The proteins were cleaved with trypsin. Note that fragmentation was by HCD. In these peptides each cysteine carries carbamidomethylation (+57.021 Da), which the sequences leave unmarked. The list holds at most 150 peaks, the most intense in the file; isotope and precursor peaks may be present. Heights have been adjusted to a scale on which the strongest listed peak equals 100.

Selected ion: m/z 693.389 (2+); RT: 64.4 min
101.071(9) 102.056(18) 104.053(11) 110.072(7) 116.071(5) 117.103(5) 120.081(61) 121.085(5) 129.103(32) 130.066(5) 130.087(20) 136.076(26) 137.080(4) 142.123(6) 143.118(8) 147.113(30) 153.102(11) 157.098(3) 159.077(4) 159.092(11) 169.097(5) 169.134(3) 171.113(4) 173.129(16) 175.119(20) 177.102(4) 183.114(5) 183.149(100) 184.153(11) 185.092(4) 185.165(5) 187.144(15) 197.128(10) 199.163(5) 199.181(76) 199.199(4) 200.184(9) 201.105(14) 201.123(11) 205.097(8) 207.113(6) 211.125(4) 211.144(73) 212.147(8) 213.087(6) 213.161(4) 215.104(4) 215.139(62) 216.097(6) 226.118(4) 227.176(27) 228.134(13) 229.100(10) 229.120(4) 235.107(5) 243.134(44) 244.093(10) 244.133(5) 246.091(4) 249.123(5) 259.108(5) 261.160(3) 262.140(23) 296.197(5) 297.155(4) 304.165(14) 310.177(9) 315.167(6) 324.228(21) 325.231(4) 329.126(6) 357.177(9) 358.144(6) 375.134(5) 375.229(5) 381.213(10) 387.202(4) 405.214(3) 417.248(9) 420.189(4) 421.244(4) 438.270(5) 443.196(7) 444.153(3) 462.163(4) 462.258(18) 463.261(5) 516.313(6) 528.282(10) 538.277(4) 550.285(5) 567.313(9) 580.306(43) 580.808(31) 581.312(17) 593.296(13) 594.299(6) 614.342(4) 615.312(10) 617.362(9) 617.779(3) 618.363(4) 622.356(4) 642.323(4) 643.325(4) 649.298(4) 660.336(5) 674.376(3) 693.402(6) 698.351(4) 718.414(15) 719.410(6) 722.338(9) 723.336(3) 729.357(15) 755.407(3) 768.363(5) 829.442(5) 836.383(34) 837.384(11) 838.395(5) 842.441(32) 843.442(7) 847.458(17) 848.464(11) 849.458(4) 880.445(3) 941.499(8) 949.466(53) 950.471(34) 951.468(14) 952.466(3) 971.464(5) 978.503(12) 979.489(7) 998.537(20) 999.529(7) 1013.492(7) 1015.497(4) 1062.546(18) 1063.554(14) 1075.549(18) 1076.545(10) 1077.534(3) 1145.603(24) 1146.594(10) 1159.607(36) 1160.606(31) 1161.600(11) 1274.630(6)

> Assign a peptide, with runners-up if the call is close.
* ILPLLNEMSIDK	near certain

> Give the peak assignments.
* 102.056 = E immonium
* 104.053 = M immonium
* 129.103 = y1-18
* 130.087 = y1-17
* 147.113 = y1
* 199.181 = a2
* 200.184 = a2 13C
* 227.176 = b2
* 244.133 = y2-18
* 262.140 = y2
* 324.228 = b3
* 325.231 = b3 13C
* 357.177 = internal LNE
* 375.134 = internal NEM
* 375.229 = y3
* 438.270 = internal PLLN
* 462.163 = internal NEMS
* 462.258 = y4
* 463.261 = y4 13C
* 567.313 = internal PLLNE
* 580.306 = y10^2
* 580.808 = y10^2 13C
* 581.312 = y10^2 13C2
* 593.296 = y5
* 594.299 = y5 13C
* 698.351 = internal PLLNEM
* 722.338 = y6
* 723.336 = y6 13C
* 836.383 = y7
* 837.384 = y7 13C
* 838.395 = y7 13C2
* 949.466 = y8
* 950.471 = y8 13C
* 951.468 = y8 13C2
* 952.466 = y8 13C3
* 1062.546 = y9
* 1063.554 = y9 13C
* 1159.607 = y10
* 1160.606 = y10 13C
* 1161.600 = y10 13C2
Apparently also in the isolation window: LTVNMTIETPMETTVLER, 3+, precursor 693.36. Ions: y1 175.119, b2 215.139, y3 417.248, y4 516.313, y5 617.362, b6 660.336, y6 718.414, y7 847.458, y9 1075.549